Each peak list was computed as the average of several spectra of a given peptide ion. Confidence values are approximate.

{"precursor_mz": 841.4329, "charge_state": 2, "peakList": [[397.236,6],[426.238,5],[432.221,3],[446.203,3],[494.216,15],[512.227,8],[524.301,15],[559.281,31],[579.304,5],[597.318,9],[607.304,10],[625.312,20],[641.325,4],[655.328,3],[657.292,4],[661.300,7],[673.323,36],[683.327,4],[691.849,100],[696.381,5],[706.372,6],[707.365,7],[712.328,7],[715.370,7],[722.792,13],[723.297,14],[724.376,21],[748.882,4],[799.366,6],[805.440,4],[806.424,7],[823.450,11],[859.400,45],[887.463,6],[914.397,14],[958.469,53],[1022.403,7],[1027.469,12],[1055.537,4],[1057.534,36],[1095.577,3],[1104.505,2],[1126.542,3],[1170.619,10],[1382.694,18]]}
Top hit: EGLPDIVVWNPWEK
Confidence: 99%
Modified residues: none
Formula: C80H116N18O22
Matched intensity: 74%
What each peak is:
* 691.849 = y11++
* 958.469 = y7+
* 859.400 = y6+
* 1057.534 = y8+
* 673.323 = y5+
* 559.281 = y4+
* 724.376 = b7+
* 625.312 = b6+
* 1382.694 = y11+
* 494.216 = b5-H2O+
* 524.301 = int. PDIVV
* 823.450 = b8+
* 607.304 = b6-H2O+
* 1170.619 = y9+
* 597.318 = a6+
* 512.227 = b5+
* 706.372 = b7-H2O+
* 696.381 = a7+
* 805.440 = b8-H2O+

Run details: The material is from Zea mays. Fragmentation was carried out by CID.